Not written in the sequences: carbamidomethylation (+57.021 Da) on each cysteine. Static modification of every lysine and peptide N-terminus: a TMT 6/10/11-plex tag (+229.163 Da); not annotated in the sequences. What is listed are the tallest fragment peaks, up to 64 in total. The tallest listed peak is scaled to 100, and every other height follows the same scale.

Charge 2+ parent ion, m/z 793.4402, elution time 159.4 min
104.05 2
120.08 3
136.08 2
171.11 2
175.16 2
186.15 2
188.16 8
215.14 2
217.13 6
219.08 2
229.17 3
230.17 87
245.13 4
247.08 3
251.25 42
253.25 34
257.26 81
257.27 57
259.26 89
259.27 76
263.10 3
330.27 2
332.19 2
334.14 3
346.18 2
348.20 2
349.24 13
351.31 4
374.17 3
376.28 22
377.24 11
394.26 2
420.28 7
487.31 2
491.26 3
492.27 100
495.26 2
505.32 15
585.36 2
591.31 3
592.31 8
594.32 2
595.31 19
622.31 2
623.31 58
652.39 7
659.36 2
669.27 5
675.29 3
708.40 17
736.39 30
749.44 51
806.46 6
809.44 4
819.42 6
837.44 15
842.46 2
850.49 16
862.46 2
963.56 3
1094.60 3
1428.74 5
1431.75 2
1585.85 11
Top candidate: FDMITPFEK
Chance of being right: 0.99
Could also be: none close
PTMs: only the fixed ones | Chemical formula: C69[13C]8H118N12[15N]2O19S | Calculated mass: 1584.8627 Da | Precursor mass error: +2.0 ppm | Share of listed intensity explained: 49% | Cleavages seen: 8 of 8 | Species: Mytilus galloprovincialis | Precursor neutral mass: 1584.866 Da
Fragment matches: {"104.05": "Imm-M", "120.08": "Imm-F", "230.17": "intact tag", "346.18": "internal MIT", "349.24": "a1", "374.17": "internal PFE", "376.28": "y1", "377.24": "b1", "487.31": "y2-H2O", "492.27": "b2", "505.32": "y2", "595.31": "a3", "623.31": "b3", "652.39": "y3", "708.40": "a4", "736.39": "b4", "749.44": "y4", "809.44": "a5", "819.42": "b5-H2O", "837.44": "b5", "850.49": "y5", "1094.60": "y7"}

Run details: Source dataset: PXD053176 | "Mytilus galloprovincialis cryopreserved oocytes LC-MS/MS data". This one is from Mytilus galloprovincialis. The sample: material: oocytes; multiplexed conditions: seawater control, DMSO 1.5 M, ethylene glycol 1.5 M, each cryoprotectant with flash freezing or monitored slow freezing; fraction: 6. Digestion enzyme: trypsin. MS instrument: LTQ Orbitrap Elite.